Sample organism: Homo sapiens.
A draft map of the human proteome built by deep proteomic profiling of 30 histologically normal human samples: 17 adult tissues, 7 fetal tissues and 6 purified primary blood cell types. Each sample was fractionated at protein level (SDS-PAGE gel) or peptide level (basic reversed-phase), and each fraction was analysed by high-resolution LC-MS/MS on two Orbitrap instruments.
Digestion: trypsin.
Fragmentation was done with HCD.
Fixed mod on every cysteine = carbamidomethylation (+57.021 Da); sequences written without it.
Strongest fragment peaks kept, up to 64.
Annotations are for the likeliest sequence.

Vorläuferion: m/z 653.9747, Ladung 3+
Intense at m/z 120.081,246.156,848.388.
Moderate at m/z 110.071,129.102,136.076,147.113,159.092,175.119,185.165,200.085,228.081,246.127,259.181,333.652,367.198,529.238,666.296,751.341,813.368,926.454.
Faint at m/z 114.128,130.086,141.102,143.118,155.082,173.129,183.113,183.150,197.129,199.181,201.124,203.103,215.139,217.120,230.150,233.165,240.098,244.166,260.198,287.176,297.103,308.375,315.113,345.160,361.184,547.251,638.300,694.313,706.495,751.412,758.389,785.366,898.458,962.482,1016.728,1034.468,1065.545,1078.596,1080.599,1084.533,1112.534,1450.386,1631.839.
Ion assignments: 246.156 = y2, 120.081 = imm F, 848.388 = y8, 159.092 = imm W, 666.296 = b6, 110.071 = imm H, 175.119 = y1, 529.238 = b5, 751.341 = y7, 813.368 = b7, 926.454 = b8, 333.652 = b6++, 1084.533 = a9, 1034.468 = y9, 361.184 = y3, 155.082 = internal PG, 1112.534 = b9, 547.251 = y5, 638.300 = a6, 898.458 = a8, 694.313 = y6, 785.366 = a7
Peptide: RDEAGHFLWPGFGEN[Deamidated]AR 0.99
Formula: C88H122N26O26 | Calculated monoisotopic mass: 1958.9024 Da | Matched intensity: 58% | Backbone bonds with an ion: 11 of 16 | From protein: Phosphoenolpyruvate carboxykinase [GTP], mitochondrial (PCK2, Q16822) | Position in protein: 537-553 | Residues whose order the peaks leave open: R1-G5, G13-E14